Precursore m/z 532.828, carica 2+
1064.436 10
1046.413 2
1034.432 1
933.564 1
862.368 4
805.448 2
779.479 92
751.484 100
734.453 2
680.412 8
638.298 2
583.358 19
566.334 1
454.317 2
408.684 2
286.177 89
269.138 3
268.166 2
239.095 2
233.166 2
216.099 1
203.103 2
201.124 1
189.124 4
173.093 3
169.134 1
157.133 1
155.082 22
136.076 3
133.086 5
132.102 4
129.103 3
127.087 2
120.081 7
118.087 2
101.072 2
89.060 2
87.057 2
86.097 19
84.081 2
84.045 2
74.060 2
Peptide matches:
#1 RLLAEPVPGI - secure, 99%
Modifications: none
Theoretical neutral mass: 1063.6390 Da
Matched intensity: 84%
Backbone bonds with an ion: 6 of 9
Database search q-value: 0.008
Order not shown by the fragments: R1-A4
Marked peaks:
1064.436 10 [none]
1046.413 2 [none]
1034.432 1 [none]
933.564 1 [none]
862.368 4 [none]
805.448 2 [none]
779.479 92 [b7]
751.484 100 [a7]
734.453 2 [none]
680.412 8 [b6]
638.298 2 [none]
583.358 19 [b5]
566.334 1 [b5-NH3]
454.317 2 [b4]
408.684 2 [none]
286.177 89 [y3]
269.138 3 [none]
268.166 2 [y3-H2O]
239.095 2 [none]
233.166 2 [none]
216.099 1 [none]
203.103 2 [none]
201.124 1 [none]
189.124 4 [y2]
173.093 3 [none]
169.134 1 [none]
157.133 1 [none]
155.082 22 [internal-PG]
136.076 3 [none]
133.086 5 [none]
132.102 4 [y1]
129.103 3 [none]
127.087 2 [internal-PG-CO]
120.081 7 [none]
118.087 2 [none]
101.072 2 [none]
89.060 2 [none]
87.057 2 [none]
86.097 19 [imm. L/I]
84.081 2 [none]
84.045 2 [imm. E-H2O]
74.060 2 [none]

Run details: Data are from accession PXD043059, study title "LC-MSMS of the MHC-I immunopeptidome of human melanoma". Sample origin: Homo sapiens. Sample conditions: extract: MHC class I immunoprecipitated peptides. These are peptides measured without any protease digest. Which instrument? orbitrap.